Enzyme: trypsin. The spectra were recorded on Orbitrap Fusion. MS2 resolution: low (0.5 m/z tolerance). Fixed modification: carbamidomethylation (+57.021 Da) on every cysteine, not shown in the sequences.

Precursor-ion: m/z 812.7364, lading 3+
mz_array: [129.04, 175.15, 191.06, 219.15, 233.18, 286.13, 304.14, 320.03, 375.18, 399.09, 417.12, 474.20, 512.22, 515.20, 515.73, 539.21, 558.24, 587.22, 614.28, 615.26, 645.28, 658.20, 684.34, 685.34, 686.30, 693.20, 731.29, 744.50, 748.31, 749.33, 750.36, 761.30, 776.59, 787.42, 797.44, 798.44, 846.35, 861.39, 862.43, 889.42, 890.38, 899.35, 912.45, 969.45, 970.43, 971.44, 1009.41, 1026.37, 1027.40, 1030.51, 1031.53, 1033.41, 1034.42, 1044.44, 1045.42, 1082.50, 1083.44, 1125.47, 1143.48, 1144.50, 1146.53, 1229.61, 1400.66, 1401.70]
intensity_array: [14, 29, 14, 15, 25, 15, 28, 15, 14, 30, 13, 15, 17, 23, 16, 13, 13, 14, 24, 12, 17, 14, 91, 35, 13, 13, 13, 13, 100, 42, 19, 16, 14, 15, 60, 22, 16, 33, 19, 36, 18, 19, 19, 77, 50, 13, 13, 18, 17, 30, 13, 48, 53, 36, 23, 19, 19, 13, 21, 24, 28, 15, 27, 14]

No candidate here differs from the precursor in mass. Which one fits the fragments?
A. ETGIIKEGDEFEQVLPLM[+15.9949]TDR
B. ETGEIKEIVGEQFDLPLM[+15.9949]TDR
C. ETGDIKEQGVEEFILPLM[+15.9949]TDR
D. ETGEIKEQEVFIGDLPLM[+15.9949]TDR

ETGEIKEQEVFIGDLPLM[+15.9949]TDR, candidate D.

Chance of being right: 99%
Fragment assignments: [(175.15, "y1"), (399.09, "b4-18"), (417.12, "b4"), (512.22, "b5-18"), (658.20, "b6"), (731.29, "y6-17 or b13^2"), (748.31, "y6"), (749.33, "y6 iso1"), (761.30, "y13^2"), (787.42, "b7"), (861.39, "y7"), (862.43, "y7 iso1"), (1026.37, "b9-18"), (1033.41, "y9"), (1044.44, "b9"), (1045.42, "b9 iso1"), (1125.47, "b10-18"), (1143.48, "b10"), (1146.53, "y10")]